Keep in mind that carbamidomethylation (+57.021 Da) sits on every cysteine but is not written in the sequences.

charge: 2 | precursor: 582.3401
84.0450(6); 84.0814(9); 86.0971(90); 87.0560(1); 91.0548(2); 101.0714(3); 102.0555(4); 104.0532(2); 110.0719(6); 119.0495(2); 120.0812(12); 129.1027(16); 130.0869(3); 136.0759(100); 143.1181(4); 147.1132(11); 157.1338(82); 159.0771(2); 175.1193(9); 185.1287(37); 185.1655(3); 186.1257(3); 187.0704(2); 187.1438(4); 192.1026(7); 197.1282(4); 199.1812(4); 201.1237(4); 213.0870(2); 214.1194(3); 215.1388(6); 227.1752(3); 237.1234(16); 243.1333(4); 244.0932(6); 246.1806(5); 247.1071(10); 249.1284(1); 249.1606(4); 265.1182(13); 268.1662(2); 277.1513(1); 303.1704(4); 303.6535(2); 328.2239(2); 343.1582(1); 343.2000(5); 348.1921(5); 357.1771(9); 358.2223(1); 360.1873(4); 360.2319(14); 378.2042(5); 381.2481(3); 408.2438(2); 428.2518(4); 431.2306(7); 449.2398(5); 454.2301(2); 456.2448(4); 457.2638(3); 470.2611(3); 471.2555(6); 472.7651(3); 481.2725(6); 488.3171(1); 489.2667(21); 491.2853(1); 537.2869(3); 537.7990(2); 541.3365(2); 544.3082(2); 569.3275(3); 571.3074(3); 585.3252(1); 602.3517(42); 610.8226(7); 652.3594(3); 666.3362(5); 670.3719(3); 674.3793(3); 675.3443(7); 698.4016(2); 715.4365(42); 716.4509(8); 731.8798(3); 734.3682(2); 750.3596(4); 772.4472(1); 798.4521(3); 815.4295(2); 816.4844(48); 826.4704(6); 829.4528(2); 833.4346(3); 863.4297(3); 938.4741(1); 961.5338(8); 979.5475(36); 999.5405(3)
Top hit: ALYTLLENVK
Confidence: confident, 99%
Mods: none | Chemical formula: C54H90N12O16
Interpreted peaks:
147.1132 y1
246.1806 y2
489.2667 y4
602.3517 y5
715.4365 y6
358.2223 y6++
816.4844 y7
979.5475 y8
185.1287 b2
348.1921 b3
449.2398 b4
129.1027 y1-H2O
130.0869 y1-NH3
343.2000 y3-NH3
471.2555 y4-H2O
585.3252 y5-NH3
961.5338 y8-H2O
481.2725 y8-H2O++
431.2306 b4-H2O
544.3082 b5-H2O
157.1338 a2
186.1257 NV-CO internal
187.1438 TL-CO internal
197.1282 TL-H2O internal
199.1812 LL-CO internal
214.1194 NV internal
215.1388 TL internal
227.1752 LL internal
237.1234 YT-CO internal
243.1333 LE internal
244.0932 EN internal
247.1071 YT-H2O internal
265.1182 YT internal
328.2239 TLL internal
357.1771 LEN internal
378.2042 LYT internal
456.2448 LENV internal
457.2638 TLLE internal
470.2611 LLEN internal
491.2853 LYTL internal
84.0450 E-H2O immonium
84.0814 K-NH3 immonium
86.0971 L/I immonium
87.0560 N immonium
102.0555 E immonium
136.0759 Y immonium

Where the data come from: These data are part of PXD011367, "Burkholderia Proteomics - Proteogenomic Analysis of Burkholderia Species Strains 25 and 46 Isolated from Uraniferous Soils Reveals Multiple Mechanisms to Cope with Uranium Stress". In terms of species, the sample is from Burkholderia sp. H5.7(2011). The sample: strain: SRS-46; genome: SAMN08567954; material: cells; treatment: untreated (no uranium); dose: 0 µM uranium; time: 1 day; medium: 4 M medium with 0.04% yeast extract. The peptides come from proteins digested with trypsin. Instrument: Q Exactive.